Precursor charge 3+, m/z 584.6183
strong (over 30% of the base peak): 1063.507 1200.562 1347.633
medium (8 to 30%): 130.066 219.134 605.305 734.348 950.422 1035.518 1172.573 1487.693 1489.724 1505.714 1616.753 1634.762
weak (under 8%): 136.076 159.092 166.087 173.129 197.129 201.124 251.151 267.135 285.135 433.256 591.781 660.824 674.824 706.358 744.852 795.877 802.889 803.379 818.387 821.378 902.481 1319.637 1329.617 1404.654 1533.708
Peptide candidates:
  RLYGDESELHFWTV 99%
Modified residues: none
Molecular formula: C81H114N20O24
Calculated monoisotopic mass: 1750.8315 Da
Bonds covered: 10 of 13
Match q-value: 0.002
Source protein: WD repeat-containing protein 11 (WDR11, Q9BZH6)
Location: 918-931
Protein's organism: Homo sapiens
Ion assignments: 1200.562 is b10 | 1063.507 is b9 | 1347.633 is b11 | 950.422 is b8 | 605.305 is b5 | 1616.753 is b13-18 | 1172.573 is a10 | 219.134 is y2 | 734.348 is b6 | 1634.762 is b13 | 1505.714 is a12 | 1035.518 is a9 | 1319.637 is a11 | 201.124 is y2-18 | 1533.708 is b12 | 591.781 is b10-18(2+) | 159.092 is Imm-W | 821.378 is b7 | 285.135 is HF internal | 1329.617 is b11-18 | 136.076 is Imm-Y | 251.151 is LH internal | 433.256 is b3

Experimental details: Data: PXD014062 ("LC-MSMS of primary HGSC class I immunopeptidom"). Biological source: Homo sapiens. Protease: none. Spectra from Q Exactive HF.